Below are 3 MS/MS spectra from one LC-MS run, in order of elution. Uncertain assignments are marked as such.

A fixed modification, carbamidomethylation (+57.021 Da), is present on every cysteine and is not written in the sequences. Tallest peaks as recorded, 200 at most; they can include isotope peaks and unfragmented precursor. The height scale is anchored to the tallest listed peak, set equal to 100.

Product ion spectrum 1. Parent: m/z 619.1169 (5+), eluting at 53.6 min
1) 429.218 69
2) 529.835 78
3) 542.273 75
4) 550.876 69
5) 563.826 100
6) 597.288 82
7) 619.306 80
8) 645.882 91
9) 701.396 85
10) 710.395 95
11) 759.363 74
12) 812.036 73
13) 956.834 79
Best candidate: VIHNEFTLGEECELETMTGEKVKAVVK via the M+1 peak [60%]
Peak assignments: 529.835: y10(2+) | 645.882: y12(2+) | 710.395: y13(2+) | 701.396: y13-H2O(2+)

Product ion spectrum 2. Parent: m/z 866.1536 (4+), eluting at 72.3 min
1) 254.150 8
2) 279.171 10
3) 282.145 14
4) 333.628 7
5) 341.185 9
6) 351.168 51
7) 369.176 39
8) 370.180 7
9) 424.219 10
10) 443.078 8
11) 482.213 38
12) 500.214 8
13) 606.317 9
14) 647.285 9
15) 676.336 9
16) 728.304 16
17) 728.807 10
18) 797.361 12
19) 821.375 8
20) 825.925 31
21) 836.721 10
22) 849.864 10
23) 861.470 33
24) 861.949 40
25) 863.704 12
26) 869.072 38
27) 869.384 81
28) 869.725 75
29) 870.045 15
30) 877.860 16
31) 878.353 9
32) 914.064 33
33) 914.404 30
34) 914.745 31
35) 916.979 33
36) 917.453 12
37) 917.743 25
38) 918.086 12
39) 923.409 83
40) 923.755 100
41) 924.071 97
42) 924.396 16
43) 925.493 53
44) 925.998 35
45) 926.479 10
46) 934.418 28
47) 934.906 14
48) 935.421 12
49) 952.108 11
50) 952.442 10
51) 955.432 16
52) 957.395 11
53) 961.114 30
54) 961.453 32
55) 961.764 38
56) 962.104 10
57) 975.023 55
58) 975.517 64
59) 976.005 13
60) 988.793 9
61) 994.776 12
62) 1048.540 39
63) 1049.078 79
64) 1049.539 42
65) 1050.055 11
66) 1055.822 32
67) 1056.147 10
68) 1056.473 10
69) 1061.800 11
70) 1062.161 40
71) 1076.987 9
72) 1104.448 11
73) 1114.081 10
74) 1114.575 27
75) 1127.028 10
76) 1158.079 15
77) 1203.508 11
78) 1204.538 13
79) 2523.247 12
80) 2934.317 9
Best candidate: HGTEVSCWFVHDNGAGLIDGVHTDYIVSDIF via the M+1 peak [80%] / HGTEVSCWFVHDN(deam)GAGLIDGVHTDYIVSDIF [5%]
Either deamidation, or the instrument picked a heavier isotope.
Peak assignments, taking the likeliest candidate: 279.171: y2 | 1055.822: y28(3+) | 957.395: b8 | 1104.448: b9 | 1203.508: b10 | 728.304: b12(2+) | 877.860: b16(2+) | 934.418: b17(2+) | 1076.987: b20(2+) | 869.072: b24(3+) | 923.409: b25(3+) | 961.114: b26(3+) | 728.807: b12(2+)+i | 961.453: b26(3+)+i | 1056.147: y28(3+)+i | 1056.473: y28(3+)+2i

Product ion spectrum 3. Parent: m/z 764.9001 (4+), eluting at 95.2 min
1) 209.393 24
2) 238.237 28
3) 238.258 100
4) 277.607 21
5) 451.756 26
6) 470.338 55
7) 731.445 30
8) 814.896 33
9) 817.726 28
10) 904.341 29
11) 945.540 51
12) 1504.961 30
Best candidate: ADVSLVELLYHVEEMDPGIVDNFPLLK via the M+1 peak [60%]
Peak assignments: 470.338: y4 | 731.445: y6 | 945.540: y8

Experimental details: Source organism: Rattus norvegicus. Sample conditions: treatment: vehicle (DMSO); dose: 0 µM (1% DMSO); time: 24 h. Cleaved with trypsin. Spectrometer: Q Exactive.